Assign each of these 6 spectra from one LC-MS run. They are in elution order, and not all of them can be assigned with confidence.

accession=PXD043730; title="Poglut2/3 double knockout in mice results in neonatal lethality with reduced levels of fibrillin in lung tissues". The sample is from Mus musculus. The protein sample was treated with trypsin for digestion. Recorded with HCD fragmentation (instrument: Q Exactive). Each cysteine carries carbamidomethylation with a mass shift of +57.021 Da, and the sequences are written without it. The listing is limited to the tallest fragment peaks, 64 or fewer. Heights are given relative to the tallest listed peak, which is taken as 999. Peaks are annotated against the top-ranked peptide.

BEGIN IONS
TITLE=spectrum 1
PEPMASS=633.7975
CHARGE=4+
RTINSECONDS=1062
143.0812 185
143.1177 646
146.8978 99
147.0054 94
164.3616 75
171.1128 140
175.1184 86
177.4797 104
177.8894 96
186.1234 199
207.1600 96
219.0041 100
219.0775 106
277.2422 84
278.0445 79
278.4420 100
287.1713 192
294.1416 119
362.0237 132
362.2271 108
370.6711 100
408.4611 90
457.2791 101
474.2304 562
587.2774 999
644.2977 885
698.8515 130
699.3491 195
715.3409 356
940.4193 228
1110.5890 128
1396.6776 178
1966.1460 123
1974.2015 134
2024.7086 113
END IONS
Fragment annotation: none made
Proposed peptide: not identified
Measured neutral mass: 2531.161 Da

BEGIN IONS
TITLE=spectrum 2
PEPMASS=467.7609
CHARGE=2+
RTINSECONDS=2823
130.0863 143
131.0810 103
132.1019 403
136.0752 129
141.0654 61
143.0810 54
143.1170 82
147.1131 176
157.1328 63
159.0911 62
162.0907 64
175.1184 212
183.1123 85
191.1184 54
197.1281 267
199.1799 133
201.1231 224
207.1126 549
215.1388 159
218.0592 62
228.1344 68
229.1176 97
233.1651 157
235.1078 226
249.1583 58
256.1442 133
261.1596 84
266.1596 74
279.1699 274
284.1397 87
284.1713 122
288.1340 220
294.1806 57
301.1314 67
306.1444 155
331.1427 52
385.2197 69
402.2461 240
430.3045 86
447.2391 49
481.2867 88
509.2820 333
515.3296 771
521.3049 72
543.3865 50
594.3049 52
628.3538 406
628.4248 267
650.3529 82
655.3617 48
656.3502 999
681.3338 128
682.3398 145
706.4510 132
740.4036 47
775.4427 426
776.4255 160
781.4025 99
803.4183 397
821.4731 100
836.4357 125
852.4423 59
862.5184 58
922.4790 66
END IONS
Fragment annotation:
- y1+ +R, 175.12
- y3+ +IN, 402.25
- y4+ +I, 515.33
- b2+ +FS, 235.11
- b3+ +A, 306.14
- y3-NH3+, 385.22
- b3-H2O+, 288.13
- a2+, 207.11
Proposed peptide: FSANIINR, probability 60%
Measured neutral mass: 933.507 Da

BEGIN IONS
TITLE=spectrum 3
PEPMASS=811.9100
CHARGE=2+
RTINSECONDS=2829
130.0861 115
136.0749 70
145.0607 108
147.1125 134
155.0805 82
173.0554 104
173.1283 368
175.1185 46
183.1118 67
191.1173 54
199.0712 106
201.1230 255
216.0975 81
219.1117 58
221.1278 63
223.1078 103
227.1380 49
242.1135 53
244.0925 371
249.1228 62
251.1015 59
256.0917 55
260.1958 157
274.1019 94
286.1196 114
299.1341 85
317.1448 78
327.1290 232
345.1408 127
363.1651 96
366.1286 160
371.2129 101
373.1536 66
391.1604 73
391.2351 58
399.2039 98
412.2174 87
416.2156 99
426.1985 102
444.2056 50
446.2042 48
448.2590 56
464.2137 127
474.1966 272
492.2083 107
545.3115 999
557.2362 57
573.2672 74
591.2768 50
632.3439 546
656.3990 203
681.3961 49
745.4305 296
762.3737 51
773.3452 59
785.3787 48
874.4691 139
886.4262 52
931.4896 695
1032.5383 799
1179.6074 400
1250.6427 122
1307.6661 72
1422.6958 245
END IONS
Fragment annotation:
- y1+ +R, 175.12
- y9+, 1032.54
- y10+ +F, 1179.61
- y11+ +Q, 1307.67
- b4+, 444.21
- b5+ +F, 591.28
- b2-H2O+, 199.07
- b4-H2O+, 426.20
- b5-H2O+, 573.27
- b7-NH3+, 773.35
- a4+, 416.22
Proposed peptide: ESVQFAQSNLTKDR, probability 65%
Measured neutral mass: 1621.805 Da

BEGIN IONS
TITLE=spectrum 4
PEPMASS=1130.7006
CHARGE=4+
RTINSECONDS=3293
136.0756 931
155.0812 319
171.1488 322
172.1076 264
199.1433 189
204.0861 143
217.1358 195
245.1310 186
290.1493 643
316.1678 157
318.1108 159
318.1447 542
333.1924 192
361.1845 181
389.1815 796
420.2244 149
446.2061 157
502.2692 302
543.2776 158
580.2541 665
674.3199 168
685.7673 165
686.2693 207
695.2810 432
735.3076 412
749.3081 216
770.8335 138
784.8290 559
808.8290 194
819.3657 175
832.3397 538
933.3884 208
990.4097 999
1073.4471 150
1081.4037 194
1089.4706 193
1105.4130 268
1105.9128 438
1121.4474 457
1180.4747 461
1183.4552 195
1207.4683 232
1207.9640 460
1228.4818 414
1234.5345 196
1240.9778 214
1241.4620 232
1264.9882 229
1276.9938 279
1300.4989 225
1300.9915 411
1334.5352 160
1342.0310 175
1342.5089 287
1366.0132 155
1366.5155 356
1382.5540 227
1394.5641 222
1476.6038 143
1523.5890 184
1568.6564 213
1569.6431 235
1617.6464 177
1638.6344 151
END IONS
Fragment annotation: none made
Proposed peptide: no confident match
Measured neutral mass: 4518.773 Da

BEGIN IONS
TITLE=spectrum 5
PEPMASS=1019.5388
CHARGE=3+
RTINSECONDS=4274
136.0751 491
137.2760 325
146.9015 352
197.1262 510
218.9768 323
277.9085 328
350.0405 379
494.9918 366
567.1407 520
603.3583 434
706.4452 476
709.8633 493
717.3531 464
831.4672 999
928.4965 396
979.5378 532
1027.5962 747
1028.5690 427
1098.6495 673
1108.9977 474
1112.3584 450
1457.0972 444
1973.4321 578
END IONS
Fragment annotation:
- y6+, 706.45
- y9+ +TGD, 979.54
- b7+, 831.47
- b8+ +P, 928.50
- b9+ +V, 1027.60
- imm Y, 136.08
Proposed peptide: VEKFDLVPVPPNLYGDFFTGDAYVILK, probability 60%
Measured neutral mass: 3055.595 Da

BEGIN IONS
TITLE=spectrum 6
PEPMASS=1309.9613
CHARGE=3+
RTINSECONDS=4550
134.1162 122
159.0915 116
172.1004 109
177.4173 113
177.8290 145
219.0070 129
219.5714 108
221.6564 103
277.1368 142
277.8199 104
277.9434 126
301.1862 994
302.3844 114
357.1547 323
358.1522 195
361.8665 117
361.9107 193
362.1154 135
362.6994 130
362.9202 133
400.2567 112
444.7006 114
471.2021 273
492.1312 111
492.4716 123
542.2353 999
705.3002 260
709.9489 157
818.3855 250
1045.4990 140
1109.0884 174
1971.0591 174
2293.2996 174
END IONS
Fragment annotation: none made
Proposed peptide: unknown
Measured neutral mass: 3926.862 Da